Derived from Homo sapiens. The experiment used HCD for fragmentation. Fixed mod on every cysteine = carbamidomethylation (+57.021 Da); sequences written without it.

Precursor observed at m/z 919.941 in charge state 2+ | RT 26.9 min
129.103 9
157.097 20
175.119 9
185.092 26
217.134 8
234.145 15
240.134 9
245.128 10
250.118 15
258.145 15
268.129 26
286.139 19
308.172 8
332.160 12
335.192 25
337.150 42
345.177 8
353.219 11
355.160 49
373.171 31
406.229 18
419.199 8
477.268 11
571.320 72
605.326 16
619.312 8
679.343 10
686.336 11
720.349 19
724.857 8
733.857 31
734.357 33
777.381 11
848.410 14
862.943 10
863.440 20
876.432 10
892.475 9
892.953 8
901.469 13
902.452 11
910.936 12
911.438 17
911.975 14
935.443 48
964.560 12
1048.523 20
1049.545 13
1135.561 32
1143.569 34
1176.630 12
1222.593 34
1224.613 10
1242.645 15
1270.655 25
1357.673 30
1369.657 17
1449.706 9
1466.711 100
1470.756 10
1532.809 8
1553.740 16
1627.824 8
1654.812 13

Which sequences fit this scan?
SPTSPFSSLSQDQAATSK [99%]

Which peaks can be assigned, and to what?
234.145 = y2 | 335.192 = y3 | 406.229 = y4 | 477.268 = y5 | 605.326 = y6 | 720.349 = y7 | 848.410 = y8 | 935.443 = y9 | 1048.523 = y10 | 1135.561 = y11 | 1222.593 = y12 | 1369.657 = y13 | 1466.711 = y14 | 733.857 = y14²⁺ | 1553.740 = y15 | 777.381 = y15²⁺ | 876.432 = y17²⁺ | 185.092 = b2 | 286.139 = b3 | 373.171 = b4 | 129.103 = y1-H2O | 724.857 = y14-H2O²⁺ | 268.129 = b3-H2O | 355.160 = b4-H2O | 157.097 = a2 | 258.145 = a3 | 345.177 = a4 | 910.936 = precursor-H2O²⁺ | 911.438 = precursor-NH3²⁺ | 217.134 = internal PF-CO | 245.128 = internal PF | 332.160 = internal SPF | 619.312 = internal PFSSLS | 734.357 = y14²⁺ M+1

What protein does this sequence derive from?
LIM domain only protein 7 (LMO7, Q8WWI1), residues 988 to 1005.

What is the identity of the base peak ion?
The ion observed at m/z 1466.711 is y14. It represents the last 14 residues (PFSSLSQDQAATSK), charge 1+.

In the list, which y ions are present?
y2, y3, y4, y5, y6, y7, y8, y9, y10, y11, y12, y13, y14, y15 and y17.

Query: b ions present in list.
b2, b3 and b4.